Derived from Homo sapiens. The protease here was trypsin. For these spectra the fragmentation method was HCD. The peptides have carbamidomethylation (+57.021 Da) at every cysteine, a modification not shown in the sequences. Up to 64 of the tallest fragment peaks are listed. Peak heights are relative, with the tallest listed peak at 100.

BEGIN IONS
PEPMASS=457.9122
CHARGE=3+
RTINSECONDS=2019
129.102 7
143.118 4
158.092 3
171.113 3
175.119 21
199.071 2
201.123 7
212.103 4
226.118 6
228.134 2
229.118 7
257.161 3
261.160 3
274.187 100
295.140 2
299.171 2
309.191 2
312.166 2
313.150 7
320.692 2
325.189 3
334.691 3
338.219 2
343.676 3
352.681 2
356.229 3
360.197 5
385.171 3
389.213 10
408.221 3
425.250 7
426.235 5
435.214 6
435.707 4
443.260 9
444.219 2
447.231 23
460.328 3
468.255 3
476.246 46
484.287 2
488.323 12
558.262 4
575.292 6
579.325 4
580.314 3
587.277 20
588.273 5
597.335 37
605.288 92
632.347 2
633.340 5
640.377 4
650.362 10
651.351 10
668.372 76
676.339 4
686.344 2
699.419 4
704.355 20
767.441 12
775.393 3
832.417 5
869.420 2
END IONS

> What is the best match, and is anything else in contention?
KNLSPGAVESDVR
Confidence: 99%

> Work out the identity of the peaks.
175.119	y1
274.187	y2
389.213	y3
476.246	y4
605.288	y5
704.355	y6
352.681	y6 2+
775.393	y7
832.417	y8
356.229	b3
443.260	b4
597.335	b6
299.171	b6 2+
668.372	b7
334.691	b7 2+
767.441	b8
158.092	y1-NH3
257.161	y2-NH3
587.277	y5-H2O
686.344	y6-H2O
343.676	y6-H2O 2+
226.118	b2-NH3
338.219	b3-H2O
425.250	b4-H2O
426.235	b4-NH3
579.325	b6-H2O
580.314	b6-NH3
650.362	b7-H2O
651.351	b7-NH3
640.377	a7
143.118	int AV-CO
171.113	int AV
201.123	int LS
228.134	int NL
229.118	int VE
313.150	int SPGA
325.189	int PGAV

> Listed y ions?
y1, y2, y3, y4, y5, y6, y7 and y8.

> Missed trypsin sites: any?
The number of missed sites is 1: after K1.

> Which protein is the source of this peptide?
Coatomer subunit alpha (COPA, P53621), residues 170 to 182.

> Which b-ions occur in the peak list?
b3, b4, b6, b7 and b8.